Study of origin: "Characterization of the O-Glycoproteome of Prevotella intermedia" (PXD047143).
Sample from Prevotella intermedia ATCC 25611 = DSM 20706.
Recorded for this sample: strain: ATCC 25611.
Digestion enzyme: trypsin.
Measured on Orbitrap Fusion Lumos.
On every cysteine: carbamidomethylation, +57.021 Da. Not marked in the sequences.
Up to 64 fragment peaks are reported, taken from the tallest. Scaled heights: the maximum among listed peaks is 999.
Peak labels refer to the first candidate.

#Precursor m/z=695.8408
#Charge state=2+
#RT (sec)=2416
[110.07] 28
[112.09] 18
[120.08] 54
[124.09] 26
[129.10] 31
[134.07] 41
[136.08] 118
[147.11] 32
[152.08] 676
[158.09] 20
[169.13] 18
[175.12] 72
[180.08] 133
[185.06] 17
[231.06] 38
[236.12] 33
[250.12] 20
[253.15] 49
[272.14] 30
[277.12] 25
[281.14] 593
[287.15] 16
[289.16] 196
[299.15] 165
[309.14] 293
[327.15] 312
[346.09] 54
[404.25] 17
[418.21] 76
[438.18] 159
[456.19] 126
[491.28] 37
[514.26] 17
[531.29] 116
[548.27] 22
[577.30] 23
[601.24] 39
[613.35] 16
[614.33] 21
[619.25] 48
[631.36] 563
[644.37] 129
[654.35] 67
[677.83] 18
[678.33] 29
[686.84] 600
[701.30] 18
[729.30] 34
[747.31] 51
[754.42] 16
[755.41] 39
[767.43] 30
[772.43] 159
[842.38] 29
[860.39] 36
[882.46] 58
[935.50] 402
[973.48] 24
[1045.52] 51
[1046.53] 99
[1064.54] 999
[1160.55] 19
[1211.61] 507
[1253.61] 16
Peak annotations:
175.12: y1 +R
289.16: y3 +GG
418.21: y4 +E
531.29: y5 +L
644.37: y6 +L
772.43: y7 +Q
935.50: y8 +Y
1064.54: y9 +E
1211.61: y10 +F
180.08: b1 +[+42.0106]-H
327.15: b2 +F
456.19: b3 +E
619.25: b4 +Y
747.31: b5 +Q
860.39: b6 +L
973.48: b7 +L
158.09: y1-NH3
272.14: y3-NH3
514.26: y5-NH3
754.42: y7-H2O
755.41: y7-NH3
1046.53: y9-H2O
309.14: b2-H2O
438.18: b3-H2O
601.24: b4-H2O
729.30: b5-H2O
842.38: b6-H2O
152.08: a1
299.15: a2
686.84: p-H2O(2+)
277.12: FE internal
110.07: Imm-H
112.09: Imm-R-NH3
120.08: Imm-F
136.08: Imm-Y
Proposed sequence: [+42.0106]-HFEYQLLEGGR
Reliability: 90%
Competing matches: none close
Elemental formula: C63H91N17O19 | Monoisotopic mass: 1389.6677 Da | Error: -0.5 ppm | Bond coverage: 9 of 10 | Order not fixed by the main ion series: none